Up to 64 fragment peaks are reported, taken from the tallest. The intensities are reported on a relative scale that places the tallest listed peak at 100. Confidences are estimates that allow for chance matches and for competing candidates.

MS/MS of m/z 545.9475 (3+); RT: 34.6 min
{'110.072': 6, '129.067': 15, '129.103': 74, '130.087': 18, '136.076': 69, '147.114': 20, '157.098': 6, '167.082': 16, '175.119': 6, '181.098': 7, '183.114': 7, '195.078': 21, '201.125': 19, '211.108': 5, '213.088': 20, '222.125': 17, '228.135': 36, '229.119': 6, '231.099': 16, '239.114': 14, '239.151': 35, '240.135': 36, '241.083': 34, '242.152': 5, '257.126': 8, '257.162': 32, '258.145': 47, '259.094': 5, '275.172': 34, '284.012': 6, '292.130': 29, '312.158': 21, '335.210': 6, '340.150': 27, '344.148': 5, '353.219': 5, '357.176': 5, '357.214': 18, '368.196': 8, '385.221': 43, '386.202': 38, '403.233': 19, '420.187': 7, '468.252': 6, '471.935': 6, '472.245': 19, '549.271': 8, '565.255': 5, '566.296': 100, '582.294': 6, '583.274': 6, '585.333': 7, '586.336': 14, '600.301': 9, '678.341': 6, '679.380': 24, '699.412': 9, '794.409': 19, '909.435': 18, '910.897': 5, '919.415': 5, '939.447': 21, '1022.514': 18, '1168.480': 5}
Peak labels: 147.114 (y1+ +K); 275.172 (y2+ +Q); 403.233 (y3+ +Q); 566.296 (y4+ +Y); 679.380 (y5+ +L); 794.409 (y6+ +D); 909.435 (y7+ +D); 1022.514 (y8+ +L); 259.094 (b2+ +EE); 129.103 (y1-H2O+); 130.087 (y1-NH3+); 257.162 (y2-H2O+); 258.145 (y2-NH3+); 385.221 (y3-H2O+); 386.202 (y3-NH3+); 549.271 (y4-NH3+); 241.083 (b2-H2O+); 340.150 (b3-H2O+); 939.447 (b8-H2O+); 231.099 (a2+); 201.125 (internal-EV-CO); 211.108 (internal-EV-H2O); 228.135 (internal-VQ); 229.119 (internal-EV); 257.126 (internal-QQ); 292.130 (internal-YQ); 344.148 (internal-LDD); 357.176 (internal-EVQ); 357.214 (internal-KLD); 420.187 (internal-YQQ); 472.245 (internal-KLDD); 136.076 (Y immonium)
Best hit: EEVQKLDDLYQQK
Estimated probability: 0.99
Not ruled out: none
PTMs: none
Elemental formula: C71H114N18O26
Calculated mass: 1634.8152 Da
Matched intensity: 71%
Bond coverage: 9 of 12
Organism: Homo sapiens
Order not shown by the fragments: V3-K5

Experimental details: Taxonomy: Homo sapiens. The enzyme used for digestion was trypsin. Fragmentation | HCD.